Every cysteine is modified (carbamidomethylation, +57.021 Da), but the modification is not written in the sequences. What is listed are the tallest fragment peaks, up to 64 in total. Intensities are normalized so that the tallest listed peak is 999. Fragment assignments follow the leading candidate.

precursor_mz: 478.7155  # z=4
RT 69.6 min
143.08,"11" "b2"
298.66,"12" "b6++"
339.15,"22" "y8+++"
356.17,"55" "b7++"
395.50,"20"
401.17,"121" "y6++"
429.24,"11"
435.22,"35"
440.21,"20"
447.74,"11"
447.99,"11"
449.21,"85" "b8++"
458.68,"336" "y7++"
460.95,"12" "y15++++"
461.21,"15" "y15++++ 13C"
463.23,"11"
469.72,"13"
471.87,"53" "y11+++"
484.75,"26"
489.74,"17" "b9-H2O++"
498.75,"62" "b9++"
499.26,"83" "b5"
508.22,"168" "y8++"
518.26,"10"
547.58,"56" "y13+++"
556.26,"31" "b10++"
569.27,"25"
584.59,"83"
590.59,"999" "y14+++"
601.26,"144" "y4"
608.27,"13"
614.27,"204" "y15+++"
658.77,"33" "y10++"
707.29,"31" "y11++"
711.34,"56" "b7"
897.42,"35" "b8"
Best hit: AAERAPDWVDAEECHR (99%)
PTMs: only the fixed ones; Molecular formula: C79H118N26O28S; Theoretical neutral mass: 1910.8330 Da; Error: -0.0 ppm; Share of listed intensity explained: 90%; Species: Mus musculus; Neutral mass: 1910.833 Da; Cleavage: one end was not made by the enzyme; Residues the ladder does not order: R4-A5, A11-E12, E13-R16

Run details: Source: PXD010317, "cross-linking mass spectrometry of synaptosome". Organism of origin: Mus musculus. The sample: run type: fraction series; strain: C57BL/6; material: hippocampus; extract: synaptosome fraction; treatment: DSSO cross-linking; fraction: SCX fraction 18. The digesting enzyme was trypsin. These are CID spectra acquired on LTQ Orbitrap Elite.